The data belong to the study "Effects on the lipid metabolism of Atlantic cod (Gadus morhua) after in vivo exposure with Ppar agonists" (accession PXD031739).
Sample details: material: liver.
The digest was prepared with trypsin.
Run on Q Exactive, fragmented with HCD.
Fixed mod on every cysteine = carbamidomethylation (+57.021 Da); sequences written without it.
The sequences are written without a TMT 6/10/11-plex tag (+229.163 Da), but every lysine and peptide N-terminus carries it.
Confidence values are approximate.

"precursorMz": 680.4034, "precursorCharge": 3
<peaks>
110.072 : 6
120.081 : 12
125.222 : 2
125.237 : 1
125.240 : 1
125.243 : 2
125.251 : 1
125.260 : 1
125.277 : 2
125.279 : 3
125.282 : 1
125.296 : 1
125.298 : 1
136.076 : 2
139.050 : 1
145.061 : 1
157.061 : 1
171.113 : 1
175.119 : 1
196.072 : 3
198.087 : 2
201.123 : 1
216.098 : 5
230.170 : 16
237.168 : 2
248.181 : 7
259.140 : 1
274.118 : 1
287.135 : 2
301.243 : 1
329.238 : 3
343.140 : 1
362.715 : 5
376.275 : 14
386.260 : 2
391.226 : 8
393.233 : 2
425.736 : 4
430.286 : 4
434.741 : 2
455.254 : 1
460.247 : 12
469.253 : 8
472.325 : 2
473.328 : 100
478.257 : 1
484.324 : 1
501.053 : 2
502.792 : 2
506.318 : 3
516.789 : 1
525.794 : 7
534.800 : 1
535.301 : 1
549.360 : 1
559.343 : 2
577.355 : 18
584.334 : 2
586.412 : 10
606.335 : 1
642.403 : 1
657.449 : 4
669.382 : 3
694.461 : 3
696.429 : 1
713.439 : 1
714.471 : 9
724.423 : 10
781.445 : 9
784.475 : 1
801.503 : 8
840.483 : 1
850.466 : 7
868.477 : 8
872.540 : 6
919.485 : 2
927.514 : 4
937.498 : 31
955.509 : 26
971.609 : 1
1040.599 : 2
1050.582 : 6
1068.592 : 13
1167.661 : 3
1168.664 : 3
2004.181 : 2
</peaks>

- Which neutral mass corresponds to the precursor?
  Mass (neutral) 2038.188 Da, computed as (m/z − 1.00728) × 3.

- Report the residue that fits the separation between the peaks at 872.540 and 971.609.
  With a residue mass of 99.068, valine (V) matches the gap of 99.069.

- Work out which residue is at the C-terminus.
  Lysine (K)

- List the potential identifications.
  VTFFGSSLVASGALPK (firm)

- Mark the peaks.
  376.275: y1+, 473.328: y2+, 237.168: y2++, 586.412: y3+, 657.449: y4+, 714.471: y5+, 801.503: y6+, 872.540: y7+, 971.609: y8+, 329.238: b1+, 430.286: b2+, 577.355: b3+, 724.423: b4+, 781.445: b5+, 868.477: b6+, 955.509: b7+, 1068.592: b8+, 1167.661: b9+, 784.475: y6-NH3+, 559.343: b3-H2O+, 850.466: b6-H2O+, 937.498: b7-H2O+, 1050.582: b8-H2O+, 301.243: a1+, 549.360: a3+, 696.429: a4+, 840.483: a6+, 927.514: a7+, 1040.599: a8+, 145.061: internal GS, 171.113: internal VA, 198.087: internal ASG-H2O, 201.123: internal SL, 216.098: internal ASG, 287.135: internal ASGA, 120.081: imm(F), 230.170: intact tag, 1168.664: b9+ isotope

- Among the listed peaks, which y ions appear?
  y1, y2, y3, y4, y5, y6, y7 and y8.

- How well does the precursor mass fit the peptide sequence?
  Calculated m/z: 680.4029; error: +0.7 ppm.

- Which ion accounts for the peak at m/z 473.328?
  Ion: y2+. m/z: 473.328. Corresponds to the last 2 residues (PK), charge 1+.

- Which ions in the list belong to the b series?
  b1, b2, b3, b4, b5, b6, b7, b8 and b9.